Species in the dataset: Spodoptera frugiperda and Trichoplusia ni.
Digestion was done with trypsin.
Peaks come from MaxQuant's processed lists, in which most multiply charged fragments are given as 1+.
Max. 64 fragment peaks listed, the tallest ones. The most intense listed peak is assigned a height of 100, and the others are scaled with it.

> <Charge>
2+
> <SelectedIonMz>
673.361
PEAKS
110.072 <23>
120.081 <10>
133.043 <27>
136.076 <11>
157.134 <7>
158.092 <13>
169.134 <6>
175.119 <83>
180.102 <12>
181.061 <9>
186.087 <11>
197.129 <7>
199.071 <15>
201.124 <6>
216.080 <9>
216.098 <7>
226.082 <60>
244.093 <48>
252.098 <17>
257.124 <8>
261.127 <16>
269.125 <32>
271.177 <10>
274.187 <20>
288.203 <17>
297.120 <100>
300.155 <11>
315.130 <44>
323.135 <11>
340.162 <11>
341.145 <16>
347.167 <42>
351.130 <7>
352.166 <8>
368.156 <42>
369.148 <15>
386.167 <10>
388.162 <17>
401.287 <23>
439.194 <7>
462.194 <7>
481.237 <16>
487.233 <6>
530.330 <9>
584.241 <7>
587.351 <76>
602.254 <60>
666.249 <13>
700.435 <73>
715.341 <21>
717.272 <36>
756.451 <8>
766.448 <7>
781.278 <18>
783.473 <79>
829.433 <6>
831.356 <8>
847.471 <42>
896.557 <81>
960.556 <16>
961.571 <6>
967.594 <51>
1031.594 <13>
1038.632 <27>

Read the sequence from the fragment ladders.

The precursor has m/z 673.361 and charge 2+, which gives a neutral mass of 1344.707 Da.

From a start of water plus a proton (19.018), the y ions read from the C-terminal end:
y1 175.119: +156.101 = R
y2 288.203: +113.084 = L/I
y3 401.287: +113.084 = L/I
y4 530.330: +129.043 = E
y5 587.351: +57.021 = G
y6 700.435: +113.084 = L/I
y7 847.471: +147.036 = M(+15.99)
y8 960.556: +113.085 = L/I
y9 1031.594: +71.038 = A
Interval from the last y ion to the full peptide (MH+): 314.12 = a gap, perhaps Q + W

Starting from a proton (1.007), the b series reads from the N-terminus:
b2 244.093: +243.086 = a gap, perhaps D + Q, or E + N, or G + W
b3 315.130: +71.037 = A
b4 386.167: +71.037 = A

The steps fix [243.086 Da]AALM[Oxidation]LGELLR, where a mass stands for residues that they leave open. Read L as L or I.

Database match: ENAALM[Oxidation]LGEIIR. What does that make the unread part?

The gap of 243.086 is EN, calculated 243.086.
Its calculated mass is 1344.707 Da, and the precursor gives 1344.707.

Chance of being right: 99%
Assignments:
158.092 → y1-NH3
175.119 → y1
186.087 → int. NA
216.098 → a2
226.082 → b2-H2O
244.093 → b2
257.124 → int. NAA
261.127 → int. LM[Oxidation]
271.177 → y2-NH3
288.203 → y2
297.120 → b3-H2O
300.155 → int. LGE
315.130 → b3
368.156 → b4-H2O
386.167 → b4
401.287 → y3
481.237 → b5-H2O
530.330 → y4
587.351 → y5
700.435 → y6
783.473 → y7-CH4SO
847.471 → y7
896.557 → y8-CH4SO
960.556 → y8
967.594 → y9-CH4SO
1031.594 → y9
1038.632 → y10-CH4SO